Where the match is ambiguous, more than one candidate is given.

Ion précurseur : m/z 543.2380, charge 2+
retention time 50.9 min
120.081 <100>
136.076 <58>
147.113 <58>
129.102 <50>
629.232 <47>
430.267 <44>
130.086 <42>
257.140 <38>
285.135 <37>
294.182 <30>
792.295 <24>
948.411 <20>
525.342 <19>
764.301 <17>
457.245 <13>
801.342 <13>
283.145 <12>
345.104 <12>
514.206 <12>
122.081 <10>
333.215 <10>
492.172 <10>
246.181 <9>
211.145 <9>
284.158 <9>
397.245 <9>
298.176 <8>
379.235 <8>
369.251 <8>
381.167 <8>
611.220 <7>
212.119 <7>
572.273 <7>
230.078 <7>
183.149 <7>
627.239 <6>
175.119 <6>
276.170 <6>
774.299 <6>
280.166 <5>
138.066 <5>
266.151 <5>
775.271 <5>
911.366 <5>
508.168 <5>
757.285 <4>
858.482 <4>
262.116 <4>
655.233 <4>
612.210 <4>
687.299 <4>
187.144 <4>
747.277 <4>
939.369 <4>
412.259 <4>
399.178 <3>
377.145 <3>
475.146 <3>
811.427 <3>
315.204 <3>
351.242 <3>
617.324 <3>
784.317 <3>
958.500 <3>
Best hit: HFNDDYFK
Probability correct: 99%
Modified residues: none | Formula: C51H64N12O15 | Precursor error: +0.0 ppm | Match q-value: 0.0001 | Measured neutral mass: 1084.461 Da | Order taken from the database: none
Explained peaks: 120.081 immonium F, 129.102 y1-H2O, 130.086 y1-NH3, 136.076 immonium Y, 147.113 y1, 230.078 ND internal, 257.140 a2, 276.170 y2-H2O, 285.135 b2, 294.182 y2, 345.104 NDD internal, 377.145 FND internal, 381.167 b3-H2O, 399.178 b3, 457.245 y3, 492.172 FNDD internal, 508.168 NDDY internal, 514.206 b4, 572.273 y4, 611.220 b5-H2O, 612.210 b5-NH3, 629.232 b5, 687.299 y5, 764.301 a6, 775.271 b6-NH3, 784.317 y6-NH3, 792.295 b6, 801.342 y6, 911.366 a7, 939.369 b7, 948.411 y7

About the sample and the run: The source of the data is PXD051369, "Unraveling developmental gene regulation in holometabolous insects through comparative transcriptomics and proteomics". Sampled organism(s): Bombyx mori. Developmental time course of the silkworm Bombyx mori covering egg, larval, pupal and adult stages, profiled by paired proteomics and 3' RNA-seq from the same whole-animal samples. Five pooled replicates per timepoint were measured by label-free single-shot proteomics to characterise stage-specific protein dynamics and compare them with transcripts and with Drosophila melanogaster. Proteolysis was carried out with trypsin. Which instrument and fragmentation? Orbitrap Exploris 480 and HCD.